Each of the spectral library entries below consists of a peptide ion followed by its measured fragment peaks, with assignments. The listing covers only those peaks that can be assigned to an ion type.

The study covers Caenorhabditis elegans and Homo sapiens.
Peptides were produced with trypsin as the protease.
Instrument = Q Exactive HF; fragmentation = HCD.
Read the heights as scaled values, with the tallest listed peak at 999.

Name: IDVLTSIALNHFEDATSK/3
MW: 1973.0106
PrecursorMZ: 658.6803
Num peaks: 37
147.113 222 y1
185.165 244 int. VL-CO
187.108 197 int. DV-CO
187.144 89 int. LT-CO
189.087 89 int. TS
197.129 143 int. LT-H2O
201.123 572 a2
213.160 163 int. VL
215.103 199 int. DV
215.139 223 int. LT
216.134 102 y2-H2O
229.118 999 b2
234.145 384 y2
249.123 645 int. FE-CO
272.160 104 int. SIA
277.118 478 int. FE
284.160 313 int. LTS-H2O
302.171 157 int. LTS
328.186 513 b3
335.191 171 y3
373.209 144 int. TSIA
406.229 260 y4
521.254 121 y5
524.737 97 y9^2+
581.280 91 y10^2+
616.799 235 y11^2+
650.298 137 y6
673.340 98 y12^2+
716.856 159 y13^2+
767.380 287 y14^2+
779.358 78 y7-H2O
823.923 127 y15^2+
934.429 238 y8
1048.473 304 y9
1161.554 237 y10
1232.590 296 y11
1432.692 96 y13
Match confidence: 0.99

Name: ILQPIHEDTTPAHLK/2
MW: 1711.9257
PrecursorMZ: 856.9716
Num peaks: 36
129.102 279 y1-H2O
130.086 208 y1-NH3
147.113 338 y1
183.150 235 int. PI-CO
199.180 680 a2
211.144 116 int. PI
223.155 135 int. IH-CO
227.175 557 b2
242.150 275 int. LQ
251.150 219 int. IH
260.197 331 y2
267.108 130 int. HE
306.156 200 int. PAH
339.203 153 int. LQP
348.201 147 int. PIH
355.235 474 b3
397.257 324 y3
477.248 97 int. PIHE
565.346 724 y5
592.276 139 int. PIHED
631.328 120 y11^2+
670.851 134 y12-H2O^2+
679.856 871 y12^2+
702.432 98 b6
727.378 278 b13^2+
734.882 347 y13-H2O^2+
735.375 440 y13-NH3^2+
767.438 204 y7
882.472 265 y8
993.507 102 y9-H2O
1011.512 441 y9
1261.639 116 y11
1316.684 391 b12
1340.710 101 y12-H2O
1358.707 999 y12
1469.732 106 y13-NH3
Match confidence: 0.99

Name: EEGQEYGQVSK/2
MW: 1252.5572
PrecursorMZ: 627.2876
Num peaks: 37
101.072 244 immonium Q
102.056 325 a1
129.102 490 y1-H2O
130.087 273 y1-NH3
136.076 179 immonium Y
147.113 656 y1
158.093 85 int. GQ-CO
169.061 203 int. EG-H2O
186.088 922 int. GQ
187.071 85 int. EG
187.108 123 int. VS
216.134 178 y2-H2O
231.098 858 a2
234.145 934 y2
241.082 999 b2-H2O
258.109 92 int. QE
259.092 296 b2
285.156 87 int. GQV
297.120 247 int. EGQ-H2O
298.103 530 b3-H2O
315.130 669 int. EGQ
333.214 496 y3
349.150 334 int. YGQ
426.161 275 b4-H2O
444.246 95 y4-NH3
460.727 86 y8-H2O^2+
461.272 93 y4
478.194 126 int. GQEY
489.731 71 y9-NH3^2+
501.264 76 y5-NH3
518.294 814 y5
555.205 212 b5-H2O
681.358 763 y6
792.391 154 y7-H2O
810.401 547 y7
921.428 84 y8-NH3
995.479 336 y9
Match confidence: 0.99

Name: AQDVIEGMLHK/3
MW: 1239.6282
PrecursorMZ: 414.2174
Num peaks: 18
86.097 999 immonium L/I
102.055 156 immonium E
104.053 51 immonium M
110.072 321 immonium H
129.102 212 y1-H2O
130.086 134 y1-NH3
147.113 223 y1
183.076 137 b2-NH3
200.103 136 b2
266.161 125 y2-H2O
284.171 249 y2
315.129 174 b3
348.679 63 y6-H2O^2+
439.213 61 int. GMLH
585.317 181 y5
696.348 94 y6-H2O
714.359 170 y6
827.446 87 y7
Match confidence: 0.99

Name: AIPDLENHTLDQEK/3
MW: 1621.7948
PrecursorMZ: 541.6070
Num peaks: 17
129.102 516 y1-H2O
130.086 400 y1-NH3
147.113 607 y1
157.134 999 a2
185.129 203 b2
258.144 137 y2-H2O
276.156 100 y2
326.170 101 int. IPD
386.205 95 y3-H2O
387.185 130 y3-NH3
519.239 113 y4
613.802 106 y10^2+
632.331 134 y5
662.314 91 y11-H2O^2+
671.320 204 y11^2+
719.838 125 y12^2+
733.371 155 y6
Match confidence: 0.99

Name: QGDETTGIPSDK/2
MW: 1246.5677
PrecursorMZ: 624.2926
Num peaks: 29
86.097 288 immonium L/I
101.071 217 a1
102.056 202 immonium E
129.102 472 y1-H2O
130.087 234 y1-NH3
147.113 531 y1
157.097 54 int. PS-CO
158.093 61 a2
159.076 62 int. TG
169.060 64 b2-NH3
175.071 102 int. SD-CO
185.055 62 int. SD-H2O
185.092 132 int. PS
186.087 75 b2
203.067 117 int. SD
203.102 69 int. TT
245.076 121 int. DE
262.140 229 y2
283.103 62 b3-H2O
284.087 151 b3-NH3
300.118 127 int. PSD
349.168 152 y3
428.213 86 y4-H2O
446.225 999 y4
615.287 243 prec-H2O^2+
616.327 96 y6
671.262 68 b7-H2O
717.375 143 y7
784.350 92 b8-H2O
Match confidence: 0.99